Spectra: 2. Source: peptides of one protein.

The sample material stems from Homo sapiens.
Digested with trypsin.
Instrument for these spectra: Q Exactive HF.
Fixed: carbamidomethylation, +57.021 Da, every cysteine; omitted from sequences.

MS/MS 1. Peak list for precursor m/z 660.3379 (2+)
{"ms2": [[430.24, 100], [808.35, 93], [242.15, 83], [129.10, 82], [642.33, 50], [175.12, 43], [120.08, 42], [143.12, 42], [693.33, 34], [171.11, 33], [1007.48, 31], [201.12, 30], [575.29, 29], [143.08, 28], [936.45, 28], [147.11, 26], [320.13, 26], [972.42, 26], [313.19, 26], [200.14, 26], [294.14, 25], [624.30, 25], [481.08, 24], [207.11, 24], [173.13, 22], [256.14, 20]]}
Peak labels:
ion	m/z
y1+	175.12
y6+	693.33
y7+	808.35
y8+	936.45
y11++	575.29
b2+	171.11
b3+	242.15
b4+	313.19
a2+	143.12
internal AA	143.08
internal AK	200.14
Imm-F	120.08
Best hit: AVAAAKDAFENGR (confidence 99%)

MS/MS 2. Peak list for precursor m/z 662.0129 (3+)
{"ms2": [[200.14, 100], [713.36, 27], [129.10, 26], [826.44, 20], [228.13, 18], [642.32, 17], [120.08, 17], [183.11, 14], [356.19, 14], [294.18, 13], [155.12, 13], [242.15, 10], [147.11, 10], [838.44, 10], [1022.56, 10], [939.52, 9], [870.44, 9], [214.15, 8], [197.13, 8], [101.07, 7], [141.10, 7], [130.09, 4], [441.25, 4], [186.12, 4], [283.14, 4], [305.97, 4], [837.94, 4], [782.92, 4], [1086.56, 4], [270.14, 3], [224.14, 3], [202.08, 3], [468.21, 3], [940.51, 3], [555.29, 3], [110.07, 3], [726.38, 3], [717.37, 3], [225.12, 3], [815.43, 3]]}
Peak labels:
ion	m/z
y1+	147.11
y2+	294.18
y3+	441.25
y4+	555.29
y5+	642.32
y7+	826.44
y8+	939.52
y9+	1086.56
b2+	228.13
b3+	356.19
y1-H2O+	129.10
y1-NH3+	130.09
y9-CH4SO+	1022.56
y15-NH3++	870.44
a2+	200.14
internal GK	186.12
internal SN	202.08
internal IQ-CO	214.15
internal IQ	242.15
Imm-Q	101.07
Imm-F	120.08
Best hit: NIQLEDGKM[+15.9949]ILASNFFK (confidence 99%)

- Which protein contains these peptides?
  Cytosolic 10-formyltetrahydrofolate dehydrogenase (ALDH1L1, O75891).

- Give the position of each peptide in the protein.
  NIQLEDGKMILASNFFK (291-307), AVAAAKDAFENGR (464-476).

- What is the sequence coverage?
  Covered residues: 30/902 (3%).